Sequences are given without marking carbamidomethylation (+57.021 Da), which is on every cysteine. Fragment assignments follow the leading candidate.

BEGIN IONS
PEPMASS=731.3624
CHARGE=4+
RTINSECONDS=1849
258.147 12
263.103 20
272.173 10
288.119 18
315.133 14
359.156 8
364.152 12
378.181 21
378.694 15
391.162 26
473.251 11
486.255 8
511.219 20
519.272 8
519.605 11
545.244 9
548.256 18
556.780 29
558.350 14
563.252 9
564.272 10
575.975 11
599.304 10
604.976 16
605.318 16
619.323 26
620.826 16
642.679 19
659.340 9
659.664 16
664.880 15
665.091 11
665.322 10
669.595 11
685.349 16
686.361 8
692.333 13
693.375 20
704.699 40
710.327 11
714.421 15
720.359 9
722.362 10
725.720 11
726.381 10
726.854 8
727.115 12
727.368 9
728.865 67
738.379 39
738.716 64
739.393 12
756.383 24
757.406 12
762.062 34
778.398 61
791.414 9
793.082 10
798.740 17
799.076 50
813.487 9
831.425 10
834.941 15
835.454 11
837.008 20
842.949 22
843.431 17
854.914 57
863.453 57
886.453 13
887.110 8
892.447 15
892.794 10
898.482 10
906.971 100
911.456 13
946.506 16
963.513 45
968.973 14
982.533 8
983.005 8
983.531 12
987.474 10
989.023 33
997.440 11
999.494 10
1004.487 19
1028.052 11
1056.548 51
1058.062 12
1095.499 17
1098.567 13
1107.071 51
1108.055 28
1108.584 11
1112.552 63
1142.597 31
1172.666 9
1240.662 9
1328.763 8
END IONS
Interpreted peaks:
mz,ion
619.32,y5
756.38,y6
378.69,y6^2
1112.55,y10
556.78,y10^2
1240.66,y11
620.83,y11^2
685.35,y12^2
728.87,y13^2
486.26,y13^3
778.40,y14^2
519.27,y14^3
834.94,y15^2
863.45,y16^2
575.98,y16^3
906.97,y17^2
604.98,y17^3
963.51,y18^2
642.68,y18^3
1056.55,y20^2
704.70,y20^3
1107.07,y21^2
738.38,y21^3
1142.60,y22^2
762.06,y22^3
511.22,b4
710.33,b6
997.44,b9
548.26,y10-NH3^2
720.36,y13-NH3^2
1098.57,y21-NH3^2
378.18,b3-H2O
726.85,precursor-H2O^4
727.12,precursor-NH3^4
258.15,int EK
263.10,int FD
288.12,int TGE
315.13,int DQA
359.16,int ATGE
364.15,int TFD
391.16,int FDQ
519.61,y14^3 iso1
727.37,precursor-NH3^4 iso1
738.72,y21^3 iso1
Top candidate: FTFDQATGELSGLVSEKPTSAHAMIER, secure, 99%
Bonds covered: 15 of 26
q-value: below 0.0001
From protein: exoribonuclease II (MXAN_0024, Q1DGB6)
Position in protein: 352-378
Species: Myxococcus xanthus
Observed mass: 2921.420 Da
Order not shown by the fragments: F1-D4, G8-E9, P18-A21, A23-R27

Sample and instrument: The sample was prepared from Myxococcus xanthus DK 1622. Sample details: strain: DK1622 background; material: cells. Digestion was done with trypsin. The instrument was Orbitrap Exploris 480, and the fragmentation method was HCD.